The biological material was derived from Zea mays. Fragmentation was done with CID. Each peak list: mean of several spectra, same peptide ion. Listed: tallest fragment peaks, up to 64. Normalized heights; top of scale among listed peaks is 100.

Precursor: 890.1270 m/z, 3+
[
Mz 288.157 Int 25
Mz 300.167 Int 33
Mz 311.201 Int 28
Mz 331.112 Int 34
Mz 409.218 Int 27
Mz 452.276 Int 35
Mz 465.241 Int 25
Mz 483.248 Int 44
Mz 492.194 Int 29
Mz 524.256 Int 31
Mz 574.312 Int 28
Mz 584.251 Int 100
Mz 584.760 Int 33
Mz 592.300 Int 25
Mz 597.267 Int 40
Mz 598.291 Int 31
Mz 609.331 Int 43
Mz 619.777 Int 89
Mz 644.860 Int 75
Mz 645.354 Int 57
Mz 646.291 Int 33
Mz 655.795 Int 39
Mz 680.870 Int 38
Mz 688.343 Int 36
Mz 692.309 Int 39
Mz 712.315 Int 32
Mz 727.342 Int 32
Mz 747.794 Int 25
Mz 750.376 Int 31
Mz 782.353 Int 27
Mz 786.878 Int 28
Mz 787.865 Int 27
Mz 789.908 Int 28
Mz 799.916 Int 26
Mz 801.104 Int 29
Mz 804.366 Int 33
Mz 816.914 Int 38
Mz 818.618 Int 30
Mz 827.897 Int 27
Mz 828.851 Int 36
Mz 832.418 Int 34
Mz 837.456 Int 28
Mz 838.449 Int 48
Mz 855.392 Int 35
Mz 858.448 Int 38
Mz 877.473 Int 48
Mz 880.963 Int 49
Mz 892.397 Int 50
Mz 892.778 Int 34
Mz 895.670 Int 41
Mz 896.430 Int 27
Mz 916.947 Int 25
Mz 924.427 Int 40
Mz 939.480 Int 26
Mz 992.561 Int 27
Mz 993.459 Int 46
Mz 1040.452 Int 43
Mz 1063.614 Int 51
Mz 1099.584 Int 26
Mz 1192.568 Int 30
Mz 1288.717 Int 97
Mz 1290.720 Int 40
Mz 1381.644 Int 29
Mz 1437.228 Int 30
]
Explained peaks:
b11(2+): 584.251
y12: 1288.717
b12(2+): 619.777
y12(2+): 644.860
y12(2+) iso1: 645.354
y9: 1063.614
y5: 609.331
b9: 924.427
int. PGALL: 452.276
b11(2+) iso1: 584.760
b13-H2O(2+): 646.291
y7: 837.456
b7: 782.353
a9: 896.430
y5-NH3: 592.300
Best hit: KFFC[+57.0215]GAAAADQAAAPGALLLDHLSPR
Confidence in the match: fairly high, 90%
Elemental formula: C119H186N34O34S | Calculated mass: 2667.3591 Da | Explained intensity: 32% | Cleavages seen: 8 of 25 | Residues whose order the peaks leave open: K1-A7, D10-Q11, P15-A17, L20-D21, H22-R26